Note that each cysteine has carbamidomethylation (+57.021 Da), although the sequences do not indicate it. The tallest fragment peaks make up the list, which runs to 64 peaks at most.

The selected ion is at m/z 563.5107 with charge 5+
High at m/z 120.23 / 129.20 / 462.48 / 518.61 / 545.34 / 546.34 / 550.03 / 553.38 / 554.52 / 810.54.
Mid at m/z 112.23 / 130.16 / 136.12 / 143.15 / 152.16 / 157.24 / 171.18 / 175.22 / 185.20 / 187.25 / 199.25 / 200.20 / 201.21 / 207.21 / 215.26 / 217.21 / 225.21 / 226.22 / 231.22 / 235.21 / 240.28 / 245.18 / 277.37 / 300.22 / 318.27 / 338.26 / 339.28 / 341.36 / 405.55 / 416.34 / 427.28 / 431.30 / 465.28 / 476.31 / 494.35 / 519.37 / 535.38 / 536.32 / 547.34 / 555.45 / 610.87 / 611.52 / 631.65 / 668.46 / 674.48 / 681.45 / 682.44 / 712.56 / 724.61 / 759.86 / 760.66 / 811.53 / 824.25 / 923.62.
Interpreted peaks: 554.52 y9²⁺; 120.23 immonium F; 553.38 y4; 462.48 y7²⁺ or b8²⁺; 810.54 y6; 550.03 y14³⁺; 217.21 b2-H2O; 535.38 y4-H2O; 824.25 y14²⁺; 681.45 y5; 923.62 y7; 235.21 b2; 175.22 y1; 277.37 y4²⁺; 341.36 y5²⁺; 416.34 y3; 674.48 y17³⁺; 811.53 y6+i; 465.28 b4; 207.21 a2; 682.44 y5+i; 724.61 y12²⁺
Peptide: FSTELTDEMIKAQVLALLEKHQLR
Estimated probability: 99%
Modifications: none | Chemical formula: C125H209N33O38S | Precursor mass error: +0.5 ppm | Share of listed intensity explained: 43% | Bonds covered: 12 of 23 | Species: Escherichia coli | Observed mass: 2812.517 Da

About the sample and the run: In terms of species, the sample is from Escherichia coli. Sample conditions: material: cell pellet; medium: Mueller-Hinton II broth; time: overnight culture. The enzyme used for digestion was trypsin. Mass spectrometer Orbitrap Fusion Lumos, fragmentation HCD. Fragments were measured at unit resolution, so match them within 0.5 m/z.